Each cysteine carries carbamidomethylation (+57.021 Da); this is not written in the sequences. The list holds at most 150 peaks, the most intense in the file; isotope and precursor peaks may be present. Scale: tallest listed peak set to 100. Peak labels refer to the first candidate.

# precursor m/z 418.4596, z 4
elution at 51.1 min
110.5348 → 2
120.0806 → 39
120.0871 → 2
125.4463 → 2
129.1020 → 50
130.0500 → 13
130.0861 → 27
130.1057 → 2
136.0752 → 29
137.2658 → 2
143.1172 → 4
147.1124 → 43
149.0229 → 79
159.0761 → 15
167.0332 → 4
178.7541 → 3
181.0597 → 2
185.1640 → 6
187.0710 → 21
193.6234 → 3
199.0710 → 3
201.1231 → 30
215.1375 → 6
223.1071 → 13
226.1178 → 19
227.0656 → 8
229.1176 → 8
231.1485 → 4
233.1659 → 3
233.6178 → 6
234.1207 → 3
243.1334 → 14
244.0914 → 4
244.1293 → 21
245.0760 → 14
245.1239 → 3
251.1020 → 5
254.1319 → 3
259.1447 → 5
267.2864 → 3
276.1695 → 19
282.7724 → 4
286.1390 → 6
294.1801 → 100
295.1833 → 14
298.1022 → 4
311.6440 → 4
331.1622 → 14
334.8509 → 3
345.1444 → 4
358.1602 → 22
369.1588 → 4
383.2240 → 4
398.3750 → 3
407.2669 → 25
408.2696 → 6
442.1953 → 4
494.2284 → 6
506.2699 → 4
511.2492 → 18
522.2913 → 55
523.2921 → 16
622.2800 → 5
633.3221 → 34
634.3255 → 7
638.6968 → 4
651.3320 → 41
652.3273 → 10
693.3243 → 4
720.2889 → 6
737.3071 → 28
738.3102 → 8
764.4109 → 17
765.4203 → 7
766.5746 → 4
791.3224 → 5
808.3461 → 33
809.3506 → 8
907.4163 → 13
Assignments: 147.11 y1 +K, 294.18 y2 +F, 407.27 y3 +I, 522.29 y4 +D, 651.33 y5 +E, 764.41 y6 +L, 244.13 b2 +DK, 331.16 b3 +S, 494.23 b4 +Y, 622.28 b5 +Q, 311.64 b5 2+, 737.31 b6 +D, 369.16 b6 2+, 808.35 b7 +A, 907.42 b8 +V, 129.10 y1-H2O, 130.09 y1-NH3, 276.17 y2-H2O, 633.32 y5-H2O, 226.12 b2-H2O, 720.29 b6-NH3, 791.32 b7-NH3, 159.08 int(DA-CO), 187.07 int(DA), 201.12 int(DI-CO), 215.14 int(LE-CO), 223.11 int(SY-CO), 227.07 int(ED-H2O), 229.12 int(DI), 243.13 int(LE), 244.09 int(QD), 245.08 int(ED), 251.10 int(SY), 286.14 int(DAV), 358.16 int(LED), 120.08 imm F, 136.08 imm Y, 130.11 y1-H2O isotope, 295.18 y2 isotope, 408.27 y3 isotope, 523.29 y4 isotope, 634.33 y5-H2O isotope, 738.31 b6 isotope, 765.42 y6 isotope, 809.35 b7 isotope
Candidates, best first: {"DKSYQDAVLEDIFK": 0.99}
Elemental formula: C75H115N17O26
Intensity explained: 80%
Protein match: Peptidyl-prolyl cis-trans isomerase FKBP7 (FKBP7, Q9Y680)
Location: 186-199
Precursor neutral mass: 1669.809 Da
Order not shown by the fragments: D1-K2

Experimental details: Origin (species): Homo sapiens. The protease here was trypsin. Fragmentation method: HCD.